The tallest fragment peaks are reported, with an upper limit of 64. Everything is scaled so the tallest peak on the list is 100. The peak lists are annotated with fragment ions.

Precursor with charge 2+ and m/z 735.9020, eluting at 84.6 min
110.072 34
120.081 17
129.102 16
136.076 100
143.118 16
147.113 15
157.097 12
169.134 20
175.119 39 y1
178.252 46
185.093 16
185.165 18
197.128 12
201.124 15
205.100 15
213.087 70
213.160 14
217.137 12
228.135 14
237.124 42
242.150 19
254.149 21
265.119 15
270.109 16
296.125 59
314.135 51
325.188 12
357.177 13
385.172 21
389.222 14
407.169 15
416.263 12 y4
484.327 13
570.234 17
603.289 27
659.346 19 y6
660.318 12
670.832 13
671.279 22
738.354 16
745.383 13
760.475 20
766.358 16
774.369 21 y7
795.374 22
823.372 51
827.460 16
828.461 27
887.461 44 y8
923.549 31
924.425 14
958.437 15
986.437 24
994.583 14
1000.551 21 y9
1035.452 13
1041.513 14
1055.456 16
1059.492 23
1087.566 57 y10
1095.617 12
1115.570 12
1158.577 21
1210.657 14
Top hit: AALQSILDQDLAGR
ID confidence: 90%
Alternatives: none in contention
PTMs: none; Mass error: +3.8 ppm; Cleavages seen: 7 of 13; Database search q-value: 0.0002; Precursor neutral mass: 1469.789 Da; Order taken from the database: A1-Q4, Q9-D10, L11-G13

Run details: Material from Moorella thermoacetica ATCC 39073 was analysed. Experimental condition: strain: ATCC 39073. Digestion was done with trypsin. Which instrument and fragmentation? Orbitrap Fusion Lumos and HCD.